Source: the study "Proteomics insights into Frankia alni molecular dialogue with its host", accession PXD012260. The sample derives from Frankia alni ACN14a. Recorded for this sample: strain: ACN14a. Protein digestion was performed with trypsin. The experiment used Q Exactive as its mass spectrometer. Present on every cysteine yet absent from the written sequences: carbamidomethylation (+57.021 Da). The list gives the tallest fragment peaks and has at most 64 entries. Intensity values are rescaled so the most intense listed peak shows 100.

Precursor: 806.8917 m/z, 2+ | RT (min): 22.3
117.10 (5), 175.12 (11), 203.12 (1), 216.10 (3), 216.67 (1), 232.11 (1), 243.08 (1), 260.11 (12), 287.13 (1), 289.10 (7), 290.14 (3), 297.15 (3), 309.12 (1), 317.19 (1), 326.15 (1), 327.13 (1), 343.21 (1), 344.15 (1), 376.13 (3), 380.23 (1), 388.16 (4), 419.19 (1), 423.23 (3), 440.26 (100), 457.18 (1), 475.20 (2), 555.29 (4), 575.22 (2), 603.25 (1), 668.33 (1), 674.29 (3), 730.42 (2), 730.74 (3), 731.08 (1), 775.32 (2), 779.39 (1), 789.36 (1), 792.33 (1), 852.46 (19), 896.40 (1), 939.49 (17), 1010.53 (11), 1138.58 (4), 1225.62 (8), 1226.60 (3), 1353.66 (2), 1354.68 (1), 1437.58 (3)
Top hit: VCQSQASPTVDPPAR (confidence 99%)
PTMs: only the fixed ones
Chemical formula: C66H109N21O24S
Theoretical neutral mass: 1611.7675 Da
Mass error: +0.8 ppm
Matched intensity: 84%
Protein: GTP pyrophosphokinase ( ATP:GTP 3'-pyrophosphotransferase ppGpp synthetase I (P)ppGpp synthetase) (relA2, Q0RNT9)
Residues: 745-759
Protein's organism: Frankia alni
Observed mass: 1611.769 Da
Peak annotations:
175.12 → y1+
216.10 → internal QS
232.11 → a2+
260.11 → b2+
287.13 → internal SQA
289.10 → internal CQ
326.15 → internal QSQ-H2O
343.21 → y3+
344.15 → internal QSQ
376.13 → internal CQS
388.16 → b3+
423.23 → y4-NH3+
440.26 → y4+
457.18 → b4-H2O+
475.20 → b4+
555.29 → y5+
603.25 → b5+
668.33 → y13-H2O++
674.29 → b6+
852.46 → y8+
939.49 → y9+
1010.53 → y10+
1138.58 → y11+
1225.62 → y12+
1353.66 → y13+